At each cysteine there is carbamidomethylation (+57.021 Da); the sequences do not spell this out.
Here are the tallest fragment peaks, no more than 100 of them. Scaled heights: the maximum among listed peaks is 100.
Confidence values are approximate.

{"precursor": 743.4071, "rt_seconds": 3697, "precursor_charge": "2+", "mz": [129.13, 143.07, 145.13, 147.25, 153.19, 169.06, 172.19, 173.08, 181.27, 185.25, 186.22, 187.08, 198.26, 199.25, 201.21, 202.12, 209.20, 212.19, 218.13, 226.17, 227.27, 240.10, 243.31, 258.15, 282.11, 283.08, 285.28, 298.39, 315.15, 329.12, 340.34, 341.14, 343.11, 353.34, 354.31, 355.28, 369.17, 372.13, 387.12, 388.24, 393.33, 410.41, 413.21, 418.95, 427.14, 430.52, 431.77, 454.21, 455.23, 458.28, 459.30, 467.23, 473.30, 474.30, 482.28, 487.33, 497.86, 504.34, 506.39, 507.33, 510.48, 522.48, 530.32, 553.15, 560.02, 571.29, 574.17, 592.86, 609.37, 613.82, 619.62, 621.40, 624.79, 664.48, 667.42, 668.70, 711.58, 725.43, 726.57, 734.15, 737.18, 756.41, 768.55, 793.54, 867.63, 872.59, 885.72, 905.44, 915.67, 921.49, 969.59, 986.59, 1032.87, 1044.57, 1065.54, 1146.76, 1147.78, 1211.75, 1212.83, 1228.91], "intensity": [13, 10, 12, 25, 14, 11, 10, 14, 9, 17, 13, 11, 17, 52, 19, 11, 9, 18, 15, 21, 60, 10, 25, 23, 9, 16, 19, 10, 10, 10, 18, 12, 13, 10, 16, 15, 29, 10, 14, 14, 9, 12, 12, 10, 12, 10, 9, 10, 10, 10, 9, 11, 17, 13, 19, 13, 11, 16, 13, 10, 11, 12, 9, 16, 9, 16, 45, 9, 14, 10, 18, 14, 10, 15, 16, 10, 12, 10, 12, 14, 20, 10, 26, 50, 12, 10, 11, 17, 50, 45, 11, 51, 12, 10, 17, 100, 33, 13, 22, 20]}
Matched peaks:
664.48	y6
793.54	y7 +E
921.49	y8 +Q
1146.76	y10 +PQ
574.17	y10^2+
227.27	b2 +LI
340.34	b3 +I
209.20	b2-H2O
199.25	a2
1147.78	y10 isotope
Top hit: LIIPQQEAYSPAR
Chance of being right: 99%
Runners-up: -
Elemental formula: C67H108N18O20
Precursor mass error: +0.6 ppm
Explained intensity: 25%
Cleavages seen: 5 of 12
Source protein: Catalase (DR_A0146, Q9RZ07)
Location: 290-302
Neutral mass: 1484.800 Da

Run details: The protease here was trypsin. MS/MS fragmentation: HCD. Expect fragment mass errors of up to 0.5 m/z.